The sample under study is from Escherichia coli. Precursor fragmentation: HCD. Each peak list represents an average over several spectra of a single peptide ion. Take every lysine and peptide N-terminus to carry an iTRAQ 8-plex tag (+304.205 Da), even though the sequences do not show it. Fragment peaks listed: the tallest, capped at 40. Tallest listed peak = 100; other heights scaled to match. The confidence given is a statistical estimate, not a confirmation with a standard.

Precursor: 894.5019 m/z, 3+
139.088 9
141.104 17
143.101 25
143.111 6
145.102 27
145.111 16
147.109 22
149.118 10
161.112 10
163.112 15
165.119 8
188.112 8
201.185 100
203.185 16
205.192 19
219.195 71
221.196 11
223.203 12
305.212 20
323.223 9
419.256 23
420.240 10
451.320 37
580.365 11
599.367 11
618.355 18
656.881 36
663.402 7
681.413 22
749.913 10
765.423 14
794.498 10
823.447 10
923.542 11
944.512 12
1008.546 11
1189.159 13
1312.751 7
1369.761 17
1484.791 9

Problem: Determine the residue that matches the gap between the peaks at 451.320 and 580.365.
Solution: Difference 129.045, in line with glutamate (E) (residue mass 129.043).

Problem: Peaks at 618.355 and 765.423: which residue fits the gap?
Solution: Taking the difference yields 147.068, in agreement with phenylalanine (F), residue mass 147.068.

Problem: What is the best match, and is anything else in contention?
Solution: NQAFKN[+0.9840]GEFIEITEK - 0.98

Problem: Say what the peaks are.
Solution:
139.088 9 unassigned
141.104 17 unassigned
143.101 25 unassigned
143.111 6 unassigned
145.102 27 unassigned
145.111 16 unassigned
147.109 22 unassigned
149.118 10 unassigned
161.112 10 unassigned
163.112 15 unassigned
165.119 8 unassigned
188.112 8 unassigned
201.185 100 unassigned
203.185 16 unassigned
205.192 19 unassigned
219.195 71 unassigned
221.196 11 unassigned
223.203 12 unassigned
305.212 20 intact tag
323.223 9 unassigned
419.256 23 b1
420.240 10 unassigned
451.320 37 y1
580.365 11 y2
599.367 11 b5^2+
618.355 18 b3
656.881 36 b6^2+
663.402 7 y3-H2O
681.413 22 y3
749.913 10 b8^2+
765.423 14 b4
794.498 10 y4
823.447 10 b9^2+
923.542 11 y5
944.512 12 b11^2+
1008.546 11 unassigned
1189.159 13 unassigned
1312.751 7 b6
1369.761 17 unassigned
1484.791 9 y10